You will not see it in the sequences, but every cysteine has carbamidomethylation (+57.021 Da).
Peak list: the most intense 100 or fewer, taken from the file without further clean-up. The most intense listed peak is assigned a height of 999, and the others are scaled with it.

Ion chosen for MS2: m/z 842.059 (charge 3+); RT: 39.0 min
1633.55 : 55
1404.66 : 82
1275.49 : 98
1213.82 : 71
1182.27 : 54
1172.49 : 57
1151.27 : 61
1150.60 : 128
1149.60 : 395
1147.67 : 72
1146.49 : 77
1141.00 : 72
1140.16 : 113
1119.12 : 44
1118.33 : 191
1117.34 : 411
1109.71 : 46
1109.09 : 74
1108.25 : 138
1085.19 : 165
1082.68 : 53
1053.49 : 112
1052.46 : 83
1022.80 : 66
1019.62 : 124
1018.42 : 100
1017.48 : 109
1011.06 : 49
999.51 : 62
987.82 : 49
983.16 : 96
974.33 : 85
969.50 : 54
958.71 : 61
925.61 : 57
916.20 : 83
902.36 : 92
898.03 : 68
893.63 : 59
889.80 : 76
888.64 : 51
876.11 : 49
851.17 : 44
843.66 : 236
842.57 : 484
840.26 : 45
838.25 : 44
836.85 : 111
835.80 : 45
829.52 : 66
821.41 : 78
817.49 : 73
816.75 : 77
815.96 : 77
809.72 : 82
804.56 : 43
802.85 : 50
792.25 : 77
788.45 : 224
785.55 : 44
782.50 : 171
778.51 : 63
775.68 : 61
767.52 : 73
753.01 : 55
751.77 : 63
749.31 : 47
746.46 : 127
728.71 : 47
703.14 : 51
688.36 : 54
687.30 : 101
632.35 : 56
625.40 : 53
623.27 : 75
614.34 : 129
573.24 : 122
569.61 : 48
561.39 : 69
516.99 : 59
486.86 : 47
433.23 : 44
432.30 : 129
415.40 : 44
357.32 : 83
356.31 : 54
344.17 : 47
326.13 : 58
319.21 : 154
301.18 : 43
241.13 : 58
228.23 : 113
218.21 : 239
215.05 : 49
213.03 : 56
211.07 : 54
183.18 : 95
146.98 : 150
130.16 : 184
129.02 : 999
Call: VKEMNERLEDEEEM[+15.9949]NAELTAK
Probability correct: 98%
Other contenders: none found
PTMs: oxidation on M14
Molecular formula: C102H170N28O42S2
Intensity explained: 22%
Measured neutral mass: 2523.155 Da
Peak annotations: 129.02 y(1)-18, 218.21 y(2), 228.23 b(2), 301.18 y(3)-18, 319.21 y(3), 357.32 b(3), 432.30 y(4), 433.23 y(4) 13C, 561.39 y(5), 632.35 y(6), 687.30 b(11)^2, 746.46 y(7), 1140.16 y(19)-18^2

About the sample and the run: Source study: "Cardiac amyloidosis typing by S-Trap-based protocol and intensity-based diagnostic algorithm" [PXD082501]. Sample source (organism): Homo sapiens. Sample conditions: material: endomyocardial biopsy, amyloid-rich microdissected area; clinical group: cardiac amyloidosis; extract: S-Trap tryptic digest. The peptides come from proteins digested with trypsin. These are HCD spectra acquired on Orbitrap Fusion. The fragment scans are low resolution (about ±0.5 m/z).